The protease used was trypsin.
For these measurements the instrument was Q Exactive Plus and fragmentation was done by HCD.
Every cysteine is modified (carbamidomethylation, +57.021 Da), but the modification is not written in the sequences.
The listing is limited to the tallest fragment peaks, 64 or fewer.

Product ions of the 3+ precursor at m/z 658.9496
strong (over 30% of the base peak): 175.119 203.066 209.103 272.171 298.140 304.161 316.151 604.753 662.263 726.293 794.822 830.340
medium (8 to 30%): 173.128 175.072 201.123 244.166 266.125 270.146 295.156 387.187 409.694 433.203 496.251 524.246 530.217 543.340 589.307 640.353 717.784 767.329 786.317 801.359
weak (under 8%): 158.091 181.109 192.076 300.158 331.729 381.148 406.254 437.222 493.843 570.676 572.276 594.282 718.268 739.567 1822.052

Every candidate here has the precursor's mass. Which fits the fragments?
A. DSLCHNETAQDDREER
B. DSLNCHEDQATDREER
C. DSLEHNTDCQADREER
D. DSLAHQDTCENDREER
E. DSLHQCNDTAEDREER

Option D. A count of matched b and y ions gives 8 for A, 8 for B, 8 for C, 16 for D and 8 for E.

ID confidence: highly likely, 90%
Peak assignments:
ion	m/z
y1-NH3	158.091
int(SL-CO)	173.128
a2	175.072
y1	175.119
int(AH-CO)	181.109
int(SL)	201.123
b2	203.066
int(AH)	209.103
int(HQ)	266.125
y4++	295.156
b3-H2O	298.140
y2	304.161
b3	316.151
b4	387.187
y6++	409.694
y3	433.203
a5	496.251
b5	524.246
int(DREE)	530.217
y4-NH3	572.276
y4	589.307
y9++	604.753
y10++	662.263
y11-NH3++	717.784
y11++	726.293
b7	767.329
y12-NH3++	786.317
y12++	794.822
y13++	830.340